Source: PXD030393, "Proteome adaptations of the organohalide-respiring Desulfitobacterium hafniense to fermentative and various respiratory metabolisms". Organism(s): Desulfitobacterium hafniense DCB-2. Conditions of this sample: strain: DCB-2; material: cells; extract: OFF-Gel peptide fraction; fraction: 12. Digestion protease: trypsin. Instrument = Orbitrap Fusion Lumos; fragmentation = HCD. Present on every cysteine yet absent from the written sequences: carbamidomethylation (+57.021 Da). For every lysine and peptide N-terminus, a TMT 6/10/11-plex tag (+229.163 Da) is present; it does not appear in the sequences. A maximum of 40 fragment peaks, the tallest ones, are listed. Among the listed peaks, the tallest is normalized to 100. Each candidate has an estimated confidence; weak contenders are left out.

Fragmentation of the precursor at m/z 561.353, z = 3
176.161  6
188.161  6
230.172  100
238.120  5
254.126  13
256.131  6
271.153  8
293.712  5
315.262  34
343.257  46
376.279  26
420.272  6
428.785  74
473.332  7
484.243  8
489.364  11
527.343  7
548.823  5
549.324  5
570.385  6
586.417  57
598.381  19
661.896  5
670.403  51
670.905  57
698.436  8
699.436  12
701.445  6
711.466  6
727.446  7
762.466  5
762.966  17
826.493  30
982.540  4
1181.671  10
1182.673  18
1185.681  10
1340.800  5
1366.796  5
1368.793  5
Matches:
#1 LPSALDNRPLK (confidence 0.99)
Modified residues: only the fixed ones
Explained intensity: 80%
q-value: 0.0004
Assignments:
* 230.172 = cleaved tag
* 238.120 = int PSA-H2O
* 256.131 = int PSA
* 271.153 = int NR
* 293.712 = y3(2+)
* 315.262 = a1
* 343.257 = b1
* 376.279 = y1
* 420.272 = y5-NH3(2+)
* 428.785 = y5(2+)
* 484.243 = int PSALD
* 489.364 = y2
* 527.343 = b3
* 548.823 = b8(2+)
* 549.324 = b8(2+) iso1
* 570.385 = a4
* 586.417 = y3
* 598.381 = b4
* 661.896 = y10-NH3(2+)
* 670.403 = y10(2+)
* 670.905 = y10(2+) iso1
* 711.466 = b5
* 826.493 = b6